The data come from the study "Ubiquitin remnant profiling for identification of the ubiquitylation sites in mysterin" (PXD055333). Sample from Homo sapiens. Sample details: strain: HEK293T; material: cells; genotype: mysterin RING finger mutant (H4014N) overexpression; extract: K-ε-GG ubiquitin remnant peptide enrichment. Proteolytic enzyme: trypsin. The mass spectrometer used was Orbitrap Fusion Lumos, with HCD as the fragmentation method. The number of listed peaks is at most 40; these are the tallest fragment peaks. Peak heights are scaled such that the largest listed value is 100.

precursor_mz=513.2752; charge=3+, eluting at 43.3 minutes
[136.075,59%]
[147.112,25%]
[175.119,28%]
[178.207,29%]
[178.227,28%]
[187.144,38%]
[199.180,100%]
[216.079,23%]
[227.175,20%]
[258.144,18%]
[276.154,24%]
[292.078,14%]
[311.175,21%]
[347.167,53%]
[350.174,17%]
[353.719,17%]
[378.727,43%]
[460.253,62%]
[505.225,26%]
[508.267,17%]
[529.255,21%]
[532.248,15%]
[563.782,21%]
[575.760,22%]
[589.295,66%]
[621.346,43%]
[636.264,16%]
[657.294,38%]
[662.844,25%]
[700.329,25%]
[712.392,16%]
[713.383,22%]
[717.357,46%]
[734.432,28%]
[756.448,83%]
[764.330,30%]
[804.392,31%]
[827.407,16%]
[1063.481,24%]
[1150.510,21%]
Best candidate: K(+114.04)HLQISQEIGDR (prob. 99%)
Formula: C64H108N22O22; Calculated monoisotopic mass: 1536.8009 Da; Share of listed intensity explained: 33%; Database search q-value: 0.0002; Protein's organism: Homo sapiens; Neutral mass: 1536.804 Da; Residues whose order the peaks leave open: K1-Q4, G10-D11
Peak labels: 175.119 [y1]; 347.167 [y3]; 460.253 [y4]; 589.295 [y5]; 717.357 [y6]; 804.392 [y7]; 621.346 [b4]; 311.175 [b4^2]; 734.432 [b5]; 700.329 [y6-NH3]; 350.174 [y6-H2O^2]